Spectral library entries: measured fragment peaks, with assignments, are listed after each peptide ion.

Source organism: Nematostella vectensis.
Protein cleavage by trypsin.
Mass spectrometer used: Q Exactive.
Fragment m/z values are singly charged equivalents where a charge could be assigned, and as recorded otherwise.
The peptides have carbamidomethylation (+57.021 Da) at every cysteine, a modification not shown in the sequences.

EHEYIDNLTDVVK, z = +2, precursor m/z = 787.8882
110.07 -> 17 Imm-H
129.10 -> 16 y1-H2O
130.09 -> 6 y1-NH3
136.08 -> 4 Imm-Y
147.11 -> 13 y1
159.09 -> 3
166.06 -> 3
175.12 -> 10
183.15 -> 4
199.18 -> 7
201.09 -> 4
211.14 -> 5
212.10 -> 5
221.10 -> 12
239.11 -> 4 a2
246.18 -> 9 y2
249.10 -> 34 b2-H2O
250.08 -> 5
267.11 -> 46 b2
284.12 -> 4
296.15 -> 8
301.15 -> 13
304.16 -> 19
312.19 -> 5
324.14 -> 14
345.25 -> 4 y3
350.14 -> 3
375.23 -> 3
378.14 -> 20 b3-H2O
396.15 -> 26 b3
437.17 -> 3
460.27 -> 5 y4
513.21 -> 5
541.20 -> 16 b4-H2O
559.21 -> 8 b4
561.32 -> 6 y5
569.81 -> 3
654.28 -> 3 b5-H2O
672.30 -> 4 b5
712.41 -> 9
745.38 -> 4
770.40 -> 8
770.87 -> 3
771.38 -> 3
849.47 -> 15
903.47 -> 20 y8
946.49 -> 3
991.00 -> 3
1016.56 -> 17 y9
1019.54 -> 10
1035.54 -> 6
1136.59 -> 7
1179.63 -> 25 y10
1230.52 -> 4 b10
1290.66 -> 3 y11-H2O
1308.66 -> 25 y11
1328.72 -> 8
1346.73 -> 80
1437.75 -> 4
1445.73 -> 13 y12
1550.83 -> 4
1556.75 -> 18
1573.78 -> 100
1907.02 -> 6
How sure: 0.99

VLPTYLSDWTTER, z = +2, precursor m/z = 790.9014
110.07 -> 2
114.06 -> 8
120.08 -> 5
129.10 -> 3
136.08 -> 10 Imm-Y
158.09 -> 2 y1-NH3
171.11 -> 23 int(PT-CO)
175.12 -> 10 y1
181.10 -> 13 int(PT-H2O)
185.16 -> 25 a2
199.11 -> 25 int(PT)
213.16 -> 9 b2
228.10 -> 20
237.12 -> 3 int(TY-CO)
249.16 -> 2 int(YL-CO)
265.12 -> 2 int(TY)
271.14 -> 2
277.16 -> 2 int(YL)
299.14 -> 4
304.16 -> 3 y2
344.16 -> 22 int(PTY-H2O)
362.17 -> 23 int(PTY)
393.25 -> 1 b4-H2O
405.21 -> 4 y3
447.26 -> 8
475.26 -> 9 int(LPTY)
501.31 -> 4
506.26 -> 6 y4
520.29 -> 2
541.24 -> 2
556.31 -> 2 b5-H2O
562.29 -> 2 int(PTYLS)
574.32 -> 2 b5
619.28 -> 1
651.33 -> 2
660.42 -> 4
677.31 -> 4 int(PTYLSD)
692.33 -> 28 y5
755.28 -> 2
803.36 -> 6
807.36 -> 15 y6
823.41 -> 5
894.39 -> 60 y7
914.50 -> 1
937.93 -> 2
940.42 -> 8
968.38 -> 4
987.95 -> 2
1007.48 -> 39 y8
1029.52 -> 2
1039.49 -> 3
1081.46 -> 2
1152.57 -> 1
1170.54 -> 49 y9
1176.58 -> 3 b10
1209.72 -> 2
1239.60 -> 7
1271.59 -> 24 y10
1281.56 -> 9
1350.63 -> 12 y11-H2O
1368.64 -> 100 y11
1481.72 -> 4 y12
1872.86 -> 4
2070.95 -> 20
How sure: 0.99

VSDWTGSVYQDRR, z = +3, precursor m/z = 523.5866
110.07 -> 4
120.08 -> 3
129.10 -> 12
130.07 -> 5
130.09 -> 1
132.08 -> 6
136.08 -> 2 Imm-Y
141.10 -> 1
143.12 -> 4
147.11 -> 5
155.08 -> 3
157.13 -> 6
159.09 -> 13 Imm-W
159.11 -> 14 a2
166.11 -> 3 y2²⁺
169.10 -> 3 b2-H2O
171.11 -> 3
173.13 -> 3
175.12 -> 11 y1
185.13 -> 4
187.09 -> 16
187.11 -> 9 b2
200.14 -> 6
201.12 -> 1
228.13 -> 1
230.13 -> 11
258.12 -> 14
274.12 -> 3 int(DW-CO)
284.12 -> 3 b3-H2O
285.16 -> 6
302.11 -> 2 int(DW)
307.14 -> 11
311.17 -> 1
313.21 -> 3 y2-H2O
331.22 -> 20 y2
369.19 -> 1 y5²⁺
370.25 -> 2
448.21 -> 2
479.19 -> 4
483.22 -> 10
547.28 -> 3
548.29 -> 6
557.28 -> 1 y4-NH3
625.31 -> 4 y10-H2O²⁺
625.80 -> 2 y10-NH3²⁺
646.35 -> 5
647.36 -> 9
703.38 -> 6
720.34 -> 4 y5-NH3
771.34 -> 1
789.35 -> 100
805.40 -> 1
860.43 -> 5
931.49 -> 5
963.46 -> 3 y8-NH3
980.49 -> 19 y8
1028.55 -> 2
1064.51 -> 1 y9-NH3
1081.54 -> 35 y9
1267.62 -> 71 y10
1364.63 -> 2 y11-H2O
1382.64 -> 63 y11
1451.67 -> 11 y12-H2O
1469.68 -> 98 y12
How sure: 0.99

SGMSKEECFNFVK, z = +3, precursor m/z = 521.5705
110.07 -> 17
117.07 -> 11 a2
120.08 -> 29 Imm-F
129.10 -> 29 y1-H2O
130.09 -> 13 y1-NH3
136.08 -> 8
145.06 -> 12 b2
147.11 -> 15 y1
166.06 -> 9
175.12 -> 16
183.11 -> 8
183.15 -> 4
187.11 -> 4
199.18 -> 5
200.14 -> 7
201.12 -> 7
207.13 -> 6
211.11 -> 5
216.13 -> 6
228.13 -> 10
229.12 -> 4
233.13 -> 3
235.12 -> 18
246.18 -> 7 y2
260.09 -> 6
263.10 -> 10
299.06 -> 6
301.06 -> 5
346.15 -> 5
374.25 -> 5
376.19 -> 7
488.31 -> 4
537.31 -> 19
544.81 -> 5
630.36 -> 7
644.30 -> 9
668.35 -> 17
781.44 -> 20
814.39 -> 4 y6
815.39 -> 5
840.49 -> 27
845.45 -> 9
868.50 -> 4
896.47 -> 14
943.43 -> 4 y7
1026.56 -> 4
1043.53 -> 16
1072.47 -> 12 y8
1118.59 -> 5
1200.58 -> 6 y9
1281.65 -> 7
1283.67 -> 7
1288.61 -> 10
1361.68 -> 7
1378.70 -> 100
1418.65 -> 7 y11
1449.72 -> 13
1475.66 -> 9 y12
1497.75 -> 6
1515.76 -> 6
1516.76 -> 8
1546.84 -> 7
1612.81 -> 26
1723.84 -> 10
How sure: 0.99